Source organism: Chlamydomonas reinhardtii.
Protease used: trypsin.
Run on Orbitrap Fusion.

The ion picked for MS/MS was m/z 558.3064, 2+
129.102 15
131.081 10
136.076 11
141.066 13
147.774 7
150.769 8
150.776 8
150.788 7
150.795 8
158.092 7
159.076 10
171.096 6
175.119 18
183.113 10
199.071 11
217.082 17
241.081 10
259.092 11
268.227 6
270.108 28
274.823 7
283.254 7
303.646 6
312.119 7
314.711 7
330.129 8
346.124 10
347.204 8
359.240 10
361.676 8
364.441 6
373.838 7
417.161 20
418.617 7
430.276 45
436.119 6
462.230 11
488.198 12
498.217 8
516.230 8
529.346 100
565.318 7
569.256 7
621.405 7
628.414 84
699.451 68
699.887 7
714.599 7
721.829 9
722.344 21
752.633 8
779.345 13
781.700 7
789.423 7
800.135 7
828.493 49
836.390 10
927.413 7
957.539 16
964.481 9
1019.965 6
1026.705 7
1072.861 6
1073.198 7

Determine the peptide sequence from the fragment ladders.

Precursor record: m/z 558.3064 | charge 2+ | neutral mass 1114.598 Da.

From the C-terminus, the y series, with water plus one proton (19.018) as its origin:
y1 175.119: +156.101 = R
y3 359.240: +184.121 = a gap that could be A + L/I
y4 430.276: +71.036 = A
y5 529.346: +99.070 = V
y6 628.414: +99.068 = V
y7 699.451: +71.037 = A
y8 828.493: +129.042 = E
y9 957.539: +129.046 = E
The whole peptide (MH+) lies 158.07 above the last y ion, matching a gap that could be A + S, or G + T

From a start of one proton (1.007), the b ions read from the N-terminal end:
b2 159.076: +158.069 = a gap that could be A + S, or G + T
b4 417.161: +258.085 = perhaps E + E
b5 488.198: +71.037 = A

Sequence with mass gaps: <gap 158.069>EEAVVA<gap 184.121>R.

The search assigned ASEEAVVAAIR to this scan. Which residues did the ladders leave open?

158.069 Da is AS, whose residues add up to 158.069.
184.121 Da is AI, whose residues add up to 184.121.
Total: 1114.598 Da calculated, 1114.598 Da from the precursor.

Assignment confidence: confident, 99%
Assignments:
m/z 131.081: a2
m/z 141.066: b2-H2O
m/z 158.092: y1-NH3
m/z 159.076: b2
m/z 175.119: y1
m/z 199.071: internal SE-H2O
m/z 217.082: internal SE
m/z 241.081: internal EE-H2O
m/z 259.092: internal EE
m/z 270.108: b3-H2O
m/z 312.119: internal EEA-H2O
m/z 314.711: y6 2+
m/z 330.129: internal EEA
m/z 346.124: internal SEE
m/z 359.240: y3
m/z 417.161: b4
m/z 430.276: y4
m/z 488.198: b5
m/z 529.346: y5
m/z 569.256: b6-H2O
m/z 628.414: y6
m/z 699.451: y7
m/z 828.493: y8
m/z 957.539: y9